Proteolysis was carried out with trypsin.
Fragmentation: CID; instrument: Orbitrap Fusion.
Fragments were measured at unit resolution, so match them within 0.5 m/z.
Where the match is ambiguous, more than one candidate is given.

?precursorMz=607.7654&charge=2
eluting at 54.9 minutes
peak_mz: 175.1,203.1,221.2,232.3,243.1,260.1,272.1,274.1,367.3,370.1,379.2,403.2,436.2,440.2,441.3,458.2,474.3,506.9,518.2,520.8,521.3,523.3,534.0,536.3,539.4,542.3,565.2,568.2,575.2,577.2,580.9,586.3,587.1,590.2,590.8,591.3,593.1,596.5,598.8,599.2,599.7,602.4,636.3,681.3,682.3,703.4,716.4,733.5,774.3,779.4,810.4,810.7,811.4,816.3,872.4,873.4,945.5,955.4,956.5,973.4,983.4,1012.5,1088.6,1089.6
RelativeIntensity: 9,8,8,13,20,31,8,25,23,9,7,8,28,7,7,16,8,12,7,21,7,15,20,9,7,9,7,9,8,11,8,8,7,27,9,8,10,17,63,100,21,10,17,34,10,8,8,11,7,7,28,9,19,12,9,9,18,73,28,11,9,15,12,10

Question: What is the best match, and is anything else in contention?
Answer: MAAMEASSGFGR
Probability: 0.99

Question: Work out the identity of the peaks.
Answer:
ion	m/z
y1 or a2	175.1
b2	203.1
y2	232.3
b3	274.1
y3	379.2
y4	436.2
y10 2+	506.9
y5	523.3
y11 2+	542.3
a6	577.2
precursor-H2O 2+	599.2
y7	681.3
y7 isotope	682.3
b8	779.4
y8	810.4
a10	955.4
b10	983.4
y10	1012.5

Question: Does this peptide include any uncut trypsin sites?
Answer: No.

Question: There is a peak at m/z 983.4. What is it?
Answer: The signal at m/z 983.4 corresponds to b10, namely the first 10 residues (MAAMEASSGF), charge 1+.